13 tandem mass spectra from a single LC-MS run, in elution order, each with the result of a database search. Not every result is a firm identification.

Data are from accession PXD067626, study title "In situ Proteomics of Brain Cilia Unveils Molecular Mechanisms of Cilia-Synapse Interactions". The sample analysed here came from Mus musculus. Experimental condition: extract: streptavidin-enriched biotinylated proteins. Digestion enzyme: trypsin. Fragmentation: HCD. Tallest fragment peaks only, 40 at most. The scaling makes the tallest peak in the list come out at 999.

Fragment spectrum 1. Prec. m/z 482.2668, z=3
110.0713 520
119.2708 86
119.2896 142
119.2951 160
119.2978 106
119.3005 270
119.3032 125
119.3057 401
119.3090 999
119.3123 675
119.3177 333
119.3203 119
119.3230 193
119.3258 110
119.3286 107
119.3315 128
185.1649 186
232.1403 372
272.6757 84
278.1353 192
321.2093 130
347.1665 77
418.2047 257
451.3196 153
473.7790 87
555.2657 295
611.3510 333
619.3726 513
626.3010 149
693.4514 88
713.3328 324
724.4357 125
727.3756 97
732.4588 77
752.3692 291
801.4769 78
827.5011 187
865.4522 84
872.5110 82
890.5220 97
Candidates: {"[TMTpro]-VSAGLSAHADGR": "confident"}
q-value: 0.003 | Protein: Ectopic P granules protein 5 homolog (Epg5, Q80TA9) | Taxon: Mus musculus
Fragment annotation:
110.0713	imm. H
232.1403	y2
278.1353	y5++
347.1665	y3
418.2047	y4
555.2657	y5
619.3726	b4
626.3010	y6
713.3328	y7
732.4588	b5
801.4769	b6-H2O
872.5110	b7-H2O
890.5220	b7

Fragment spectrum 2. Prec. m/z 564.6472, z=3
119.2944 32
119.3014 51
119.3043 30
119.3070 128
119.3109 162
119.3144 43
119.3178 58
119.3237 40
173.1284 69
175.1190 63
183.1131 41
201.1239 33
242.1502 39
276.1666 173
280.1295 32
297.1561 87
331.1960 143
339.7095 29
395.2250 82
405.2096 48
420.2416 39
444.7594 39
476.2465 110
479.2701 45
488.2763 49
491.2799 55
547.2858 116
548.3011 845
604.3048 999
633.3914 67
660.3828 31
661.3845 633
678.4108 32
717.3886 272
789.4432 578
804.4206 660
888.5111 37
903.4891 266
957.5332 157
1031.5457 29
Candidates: {"[TMTpro]-DAGLQVSLGAAETR": "confident"}
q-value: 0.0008 | Protein: G protein-regulated inducer of neurite outgrowth 1 (Gprin1, Q3UNH4) | Taxon: Mus musculus
Fragment annotation:
173.1284	int(SL-CO)
175.1190	y1
183.1131	int(SL-H2O)
201.1239	int(SL)
242.1502	int(LQ)
276.1666	y2
405.2096	y3
420.2416	b1
476.2465	y4
491.2799	b2
547.2858	y5
548.3011	b3
604.3048	y6
633.3914	a4
661.3845	b4
717.3886	y7
789.4432	b5
804.4206	y8
888.5111	b6
903.4891	y9
957.5332	b7-H2O
1031.5457	y10

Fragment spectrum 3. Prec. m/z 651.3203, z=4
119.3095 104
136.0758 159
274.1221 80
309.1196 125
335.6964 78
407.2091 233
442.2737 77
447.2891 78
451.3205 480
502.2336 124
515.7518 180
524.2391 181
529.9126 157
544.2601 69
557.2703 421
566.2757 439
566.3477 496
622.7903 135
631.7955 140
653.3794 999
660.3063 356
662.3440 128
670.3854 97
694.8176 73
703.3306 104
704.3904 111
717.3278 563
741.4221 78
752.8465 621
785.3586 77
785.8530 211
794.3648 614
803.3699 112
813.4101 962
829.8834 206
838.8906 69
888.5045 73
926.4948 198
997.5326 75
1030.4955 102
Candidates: {"[TMTpro]-HLDAC[Carbamidomethyl]ETMGNATAIC[Carbamidomethyl]SDK[TMTpro]": "confident"}
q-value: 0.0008
Fragment annotation:
274.1221	int(IC[Carbamidomethyl])
335.6964	b3++
407.2091	y4++
442.2737	b1
451.3205	y1
515.7518	b6++
557.2703	b7-H2O++
566.2757	b7++
566.3477	y2
622.7903	b8-H2O++
631.7955	b8++
653.3794	y3
660.3063	b9++
670.3854	b3
717.3278	b10++
741.4221	b4
752.8465	b11++
794.3648	b12-H2O++
803.3699	b12++
813.4101	y4
829.8834	b13-H2O++
838.8906	b13++
926.4948	y5
997.5326	y6
1030.4955	b6

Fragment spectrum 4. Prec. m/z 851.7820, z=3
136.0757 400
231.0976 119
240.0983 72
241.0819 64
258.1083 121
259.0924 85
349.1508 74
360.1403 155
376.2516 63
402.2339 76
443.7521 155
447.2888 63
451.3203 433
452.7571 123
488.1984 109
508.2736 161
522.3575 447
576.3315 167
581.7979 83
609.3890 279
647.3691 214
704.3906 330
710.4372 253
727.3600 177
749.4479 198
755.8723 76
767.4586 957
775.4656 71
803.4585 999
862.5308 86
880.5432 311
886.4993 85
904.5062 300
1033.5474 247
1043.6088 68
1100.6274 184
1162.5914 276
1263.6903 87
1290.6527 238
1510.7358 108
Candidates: {"[TMTpro]-AAEAGVTEEQYGYLGTSAK[TMTpro]": "confident"}
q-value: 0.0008 | Protein: Microtubule-associated protein 1B (Map1b, P14873) | Taxon: Mus musculus
Fragment annotation:
136.0757	imm. Y
231.0976	int(TE)
240.0983	int(EQ-H2O)
241.0819	int(EE-H2O)
258.1083	int(EQ)
259.0924	int(EE)
349.1508	int(QYG)
360.1403	int(TEE)
376.2516	b1
447.2888	b2
451.3203	y1
488.1984	int(TEEQ)
522.3575	y2
576.3315	b3
609.3890	y3
647.3691	b4
704.3906	b5
710.4372	y4
749.4479	y5-H2O
767.4586	y5
775.4656	a6
803.4585	b6
862.5308	y6-H2O
880.5432	y6
886.4993	b7-H2O
904.5062	b7
1033.5474	b8
1043.6088	y7
1100.6274	y8
1162.5914	b9
1263.6903	y9
1290.6527	b10
1510.7358	b12

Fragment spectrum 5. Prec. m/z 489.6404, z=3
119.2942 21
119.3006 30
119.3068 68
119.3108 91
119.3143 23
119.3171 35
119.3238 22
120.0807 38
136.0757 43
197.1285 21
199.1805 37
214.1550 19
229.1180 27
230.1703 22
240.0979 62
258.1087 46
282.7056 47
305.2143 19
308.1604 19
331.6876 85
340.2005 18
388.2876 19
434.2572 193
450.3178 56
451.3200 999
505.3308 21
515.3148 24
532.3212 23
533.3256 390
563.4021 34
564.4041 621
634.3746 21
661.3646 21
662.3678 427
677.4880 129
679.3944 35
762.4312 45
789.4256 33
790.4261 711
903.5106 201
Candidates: {"[TMTpro]-EVEQLIK[TMTpro]": "confident"}
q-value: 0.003 | Protein: Proteasome subunit alpha type-4 (Psma4, Q9R1P0) | Taxon: Mus musculus
Fragment annotation:
229.1180	int(VE)
240.0979	int(EQ-H2O)
258.1087	int(EQ)
282.7056	y2++
305.2143	intact tag
434.2572	b1
451.3200	y1
505.3308	a2
515.3148	b2-H2O
533.3256	b2
564.4041	y2
634.3746	a3
662.3678	b3
677.4880	y3
762.4312	a4
790.4261	b4
903.5106	b5

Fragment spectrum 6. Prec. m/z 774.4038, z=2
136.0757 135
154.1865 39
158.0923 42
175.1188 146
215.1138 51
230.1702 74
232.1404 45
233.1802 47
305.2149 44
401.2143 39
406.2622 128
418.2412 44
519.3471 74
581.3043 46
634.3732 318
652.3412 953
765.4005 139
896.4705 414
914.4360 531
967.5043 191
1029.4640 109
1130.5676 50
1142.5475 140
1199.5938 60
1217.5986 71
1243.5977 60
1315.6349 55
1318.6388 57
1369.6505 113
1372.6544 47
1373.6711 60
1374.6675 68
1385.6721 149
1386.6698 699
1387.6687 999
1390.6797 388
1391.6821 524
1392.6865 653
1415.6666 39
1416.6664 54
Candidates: {"[TMTpro]-TIDFDAYSVGR": "confident"}
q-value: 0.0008 | Protein: Dihydropyrimidinase-related protein 1 (Crmp1, Q6P1J1) | Taxon: Mus musculus
Fragment annotation:
136.0757	imm. Y
158.0923	y1-NH3
175.1188	y1
215.1138	y2-NH3
232.1404	y2
305.2149	intact tag
401.2143	y4-NH3
406.2622	b1
418.2412	y4
519.3471	b2
581.3043	y5
634.3732	b3
652.3412	y6
765.4005	precursor-H2O++
896.4705	b5
914.4360	y8
967.5043	b6
1029.4640	y9
1130.5676	b7
1142.5475	y10
1199.5938	b8-H2O
1217.5986	b8

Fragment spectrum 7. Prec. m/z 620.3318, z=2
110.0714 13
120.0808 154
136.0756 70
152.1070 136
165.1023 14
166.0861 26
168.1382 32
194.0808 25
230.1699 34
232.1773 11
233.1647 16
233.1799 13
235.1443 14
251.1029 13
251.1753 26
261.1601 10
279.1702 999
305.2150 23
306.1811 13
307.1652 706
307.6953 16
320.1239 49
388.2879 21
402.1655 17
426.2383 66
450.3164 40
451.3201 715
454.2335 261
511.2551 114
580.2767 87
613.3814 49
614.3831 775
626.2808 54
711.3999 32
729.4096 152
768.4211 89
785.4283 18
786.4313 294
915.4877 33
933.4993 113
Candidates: unknown

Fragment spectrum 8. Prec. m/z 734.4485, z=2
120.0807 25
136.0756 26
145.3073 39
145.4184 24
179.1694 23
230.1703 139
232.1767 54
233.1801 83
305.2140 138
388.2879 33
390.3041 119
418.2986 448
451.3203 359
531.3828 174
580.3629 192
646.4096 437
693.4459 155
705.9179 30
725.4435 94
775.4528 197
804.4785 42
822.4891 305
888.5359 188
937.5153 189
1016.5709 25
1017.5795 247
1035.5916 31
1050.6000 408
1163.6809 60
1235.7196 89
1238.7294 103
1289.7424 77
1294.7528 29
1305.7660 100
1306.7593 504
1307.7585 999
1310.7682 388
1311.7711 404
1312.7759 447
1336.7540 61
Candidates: {"[TMTpro]-LLDEIEK[TMTpro]": "leaning", "[TMTpro]-ILDELEK[TMTpro]": "doubtful", "[TMTpro]-LLDELEK[TMTpro]": "doubtful"}
Leucine and isoleucine cannot be told apart here.
Fragment annotation (top candidate):
305.2140	intact tag
390.3041	a1
418.2986	b1
451.3203	y1
531.3828	b2
580.3629	y2
646.4096	b3
693.4459	y3
725.4435	precursor-H2O++
775.4528	b4
804.4785	y4-H2O
822.4891	y4
888.5359	b5
937.5153	y5
1017.5795	b6
1050.6000	y6

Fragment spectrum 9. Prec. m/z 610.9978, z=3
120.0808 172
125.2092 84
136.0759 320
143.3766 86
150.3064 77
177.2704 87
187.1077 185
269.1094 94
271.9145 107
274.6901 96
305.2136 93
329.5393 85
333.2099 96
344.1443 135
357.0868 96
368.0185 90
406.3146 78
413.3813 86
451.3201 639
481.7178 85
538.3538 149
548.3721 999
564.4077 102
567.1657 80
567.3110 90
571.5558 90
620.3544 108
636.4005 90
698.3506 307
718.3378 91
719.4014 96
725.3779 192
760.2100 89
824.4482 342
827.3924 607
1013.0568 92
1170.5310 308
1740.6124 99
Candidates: {"[TMTpro]-FDMELDDLPK[TMTpro]": "fairly confident"}
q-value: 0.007
Fragment annotation:
120.0808	imm. F
274.6901	y2++
305.2136	intact tag
344.1443	int(LDD)
451.3201	y1
548.3721	y2
567.3110	b2
698.3506	b3
827.3924	b4
1170.5310	b7

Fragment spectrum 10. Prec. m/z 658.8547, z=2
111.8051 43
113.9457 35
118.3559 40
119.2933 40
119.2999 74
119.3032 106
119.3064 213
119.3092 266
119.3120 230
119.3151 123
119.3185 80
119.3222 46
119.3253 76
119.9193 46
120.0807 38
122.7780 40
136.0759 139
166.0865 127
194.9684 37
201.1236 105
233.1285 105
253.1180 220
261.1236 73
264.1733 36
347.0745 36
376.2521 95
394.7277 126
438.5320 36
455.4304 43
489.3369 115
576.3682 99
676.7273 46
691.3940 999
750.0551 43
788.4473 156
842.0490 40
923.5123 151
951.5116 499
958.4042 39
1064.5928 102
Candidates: no confident match

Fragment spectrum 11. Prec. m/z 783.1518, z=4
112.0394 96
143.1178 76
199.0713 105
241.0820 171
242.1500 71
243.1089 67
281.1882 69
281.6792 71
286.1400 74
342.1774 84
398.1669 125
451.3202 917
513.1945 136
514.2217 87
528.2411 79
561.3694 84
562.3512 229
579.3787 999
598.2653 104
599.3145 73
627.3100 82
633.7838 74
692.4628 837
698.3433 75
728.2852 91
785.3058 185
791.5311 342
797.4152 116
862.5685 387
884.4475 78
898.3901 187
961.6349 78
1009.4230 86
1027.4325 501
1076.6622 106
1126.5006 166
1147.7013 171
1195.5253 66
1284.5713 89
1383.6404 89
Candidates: {"[Acetyl]-SEPGGGEDGSAGLEVSAVQNVADVAVLQK[TMTpro]": "fairly confident"}
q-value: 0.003
Fragment annotation:
241.0820	b2-H2O
242.1500	int(LQ)
243.1089	int(QN)
281.6792	y2-NH3++
286.1400	int(VAD)
342.1774	int(VQN)
398.1669	int(PGGGE)
451.3202	y1
513.1945	int(PGGGED)
561.3694	y2-H2O
562.3512	y2-NH3
579.3787	y2
692.4628	y3
791.5311	y4
862.5685	y5
961.6349	y6
1076.6622	y7
1147.7013	y8

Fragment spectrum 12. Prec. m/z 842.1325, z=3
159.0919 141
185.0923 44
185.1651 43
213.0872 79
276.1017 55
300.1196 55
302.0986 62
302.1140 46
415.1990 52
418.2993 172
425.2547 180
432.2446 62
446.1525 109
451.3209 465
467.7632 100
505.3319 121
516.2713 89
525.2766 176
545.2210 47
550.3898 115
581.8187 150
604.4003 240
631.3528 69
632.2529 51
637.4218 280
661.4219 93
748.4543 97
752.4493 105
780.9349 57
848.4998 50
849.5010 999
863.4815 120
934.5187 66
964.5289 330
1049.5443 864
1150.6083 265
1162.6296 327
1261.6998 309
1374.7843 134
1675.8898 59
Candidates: {"[TMTpro]-ISVGSDADLVIWDPDSVK[TMTpro]": "confident"}
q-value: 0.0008 | Protein: Dihydropyrimidinase-related protein 2 (Dpysl2, O08553) | Taxon: Mus musculus
Fragment annotation:
159.0919	imm. W
185.0923	int(DP-CO)
213.0872	int(DP)
300.1196	int(PDS)
302.0986	int(DAD)
302.1140	int(WD)
415.1990	int(IWD)
418.2993	b1
425.2547	y5++
451.3209	y1
505.3319	b2
550.3898	y2
604.4003	b3
637.4218	y3
661.4219	b4
748.4543	b5
752.4493	y4
849.5010	y5
863.4815	b6
934.5187	b7
964.5289	y6
1049.5443	b8
1150.6083	y7
1162.6296	b9
1261.6998	b10
1374.7843	b11
1675.8898	b13

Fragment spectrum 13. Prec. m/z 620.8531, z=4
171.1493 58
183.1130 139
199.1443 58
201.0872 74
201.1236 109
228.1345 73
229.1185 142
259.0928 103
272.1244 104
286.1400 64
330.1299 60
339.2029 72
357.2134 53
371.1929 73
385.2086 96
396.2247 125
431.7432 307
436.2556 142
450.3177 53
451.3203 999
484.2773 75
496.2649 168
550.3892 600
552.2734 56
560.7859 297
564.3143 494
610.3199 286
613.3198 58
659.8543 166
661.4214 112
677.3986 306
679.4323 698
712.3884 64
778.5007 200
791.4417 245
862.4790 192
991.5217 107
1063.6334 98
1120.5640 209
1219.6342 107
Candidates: {"[TMTpro]-MQINAEEVVVGDLVEVK[TMTpro]": "confident"}
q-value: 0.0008 | Protein: Sodium/potassium-transporting ATPase subunit alpha-2 (Atp1a2, Q6PIE5) | Taxon: Mus musculus
Fragment annotation:
171.1493	int(VV-CO)
199.1443	int(VV)
201.0872	int(AE)
201.1236	int(EV-CO)
228.1345	int(IN)
229.1185	int(EV)
259.0928	int(EE)
272.1244	int(VGD)
286.1400	int(GDL)
330.1299	int(AEE)
371.1929	int(VVGD)
385.2086	int(VGDL)
436.2556	b1
451.3203	y1
550.3892	y2
564.3143	b2
661.4214	y3-H2O
677.3986	b3
679.4323	y3
778.5007	y4
791.4417	b4
862.4790	b5
991.5217	b6
1063.6334	y7
1120.5640	b7
1219.6342	b8